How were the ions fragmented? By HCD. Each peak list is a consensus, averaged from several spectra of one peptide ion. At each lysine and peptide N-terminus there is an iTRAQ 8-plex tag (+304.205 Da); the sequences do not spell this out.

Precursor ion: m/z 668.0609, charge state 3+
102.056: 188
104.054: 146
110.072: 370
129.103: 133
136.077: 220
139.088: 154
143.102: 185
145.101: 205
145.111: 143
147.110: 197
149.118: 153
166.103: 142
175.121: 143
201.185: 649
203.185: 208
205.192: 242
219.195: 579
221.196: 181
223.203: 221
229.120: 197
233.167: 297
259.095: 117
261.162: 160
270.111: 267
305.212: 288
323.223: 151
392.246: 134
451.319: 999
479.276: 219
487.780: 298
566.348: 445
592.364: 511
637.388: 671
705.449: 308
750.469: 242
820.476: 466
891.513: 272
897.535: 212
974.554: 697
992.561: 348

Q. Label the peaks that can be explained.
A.
internal LD	229.120
internal IF-28	233.167
internal IF	261.162
cleaved tag	305.212
b1	392.246
y1	451.319
b2	479.276
y2	566.348
b3	592.364
y3	637.388
b4	705.449
y4	750.469
b5	820.476
b6	891.513
y5	897.535
b7-18	974.554
b7	992.561

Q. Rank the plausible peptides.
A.
1. SSILDATIFLADK (firm)

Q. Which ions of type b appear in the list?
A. b1, b2, b3, b4, b5, b6 and b7.

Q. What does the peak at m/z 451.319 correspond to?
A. The ion y1 gives the peak at m/z 451.319; it corresponds to the last residue (K), charge 1+.

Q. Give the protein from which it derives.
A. RutC family protein YoaB (yoaB, P0AEB7), residues 58 to 70.

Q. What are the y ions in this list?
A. y1, y2, y3, y4 and y5.